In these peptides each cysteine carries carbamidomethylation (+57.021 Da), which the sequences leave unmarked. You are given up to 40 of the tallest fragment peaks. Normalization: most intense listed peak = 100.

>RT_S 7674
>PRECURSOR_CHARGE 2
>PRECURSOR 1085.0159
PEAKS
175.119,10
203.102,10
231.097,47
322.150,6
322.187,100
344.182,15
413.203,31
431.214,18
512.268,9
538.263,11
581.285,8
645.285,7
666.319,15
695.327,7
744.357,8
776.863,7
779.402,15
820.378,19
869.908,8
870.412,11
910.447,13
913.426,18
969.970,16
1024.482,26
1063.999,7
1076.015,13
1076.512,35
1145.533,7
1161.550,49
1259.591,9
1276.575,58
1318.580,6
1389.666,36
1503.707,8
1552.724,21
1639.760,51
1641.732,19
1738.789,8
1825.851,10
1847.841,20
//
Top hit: TELSVSYIDHNMLQTDFR
Estimated probability: 0.99
Elemental formula: C94H145N25O32S | Theoretical neutral mass: 2168.0208 Da | Matched intensity: 92% | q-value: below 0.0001 | Protein: Aconitate hydratase A (aco, O67656) | Location: 57-74 | Observed mass: 2168.017 Da | Order not fixed by the main ion series: T1-E2, T15-D16
Annotated peaks:
y1 175.119
a2 203.102
b2 231.097
y2 322.187
b3 344.182
b4-H2O 413.203
b4 431.214
b5-H2O 512.268
y4 538.263
y9++ 581.285
y5 666.319
y11++ 695.327
y12++ 776.863
y6 779.402
y13++ 820.378
y14++ 869.908
y14++ 13C 870.412
y7 910.447
y15++ 913.426
y16++ 969.970
y8 1024.482
p-H2O++ 1076.015
p-NH3++ 1076.512
b10 1145.533
y9 1161.550
b11 1259.591
y10 1276.575
y11 1389.666
b13 1503.707
y12 1552.724
y13 1639.760
y15 1825.851
b16 1847.841

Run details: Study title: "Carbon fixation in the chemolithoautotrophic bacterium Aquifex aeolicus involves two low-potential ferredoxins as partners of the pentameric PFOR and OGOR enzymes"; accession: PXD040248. Origin (species): Aquifex aeolicus. Recorded for this sample: strain: VF5; material: cells; medium: SME mineral medium with thiosulfate under H2/CO2; time: late exponential phase; extract: total protein extract (5% SDS), S-Trap digestion. The enzyme used for digestion was trypsin. Instrument used: Q Exactive. Fragmentation used: HCD.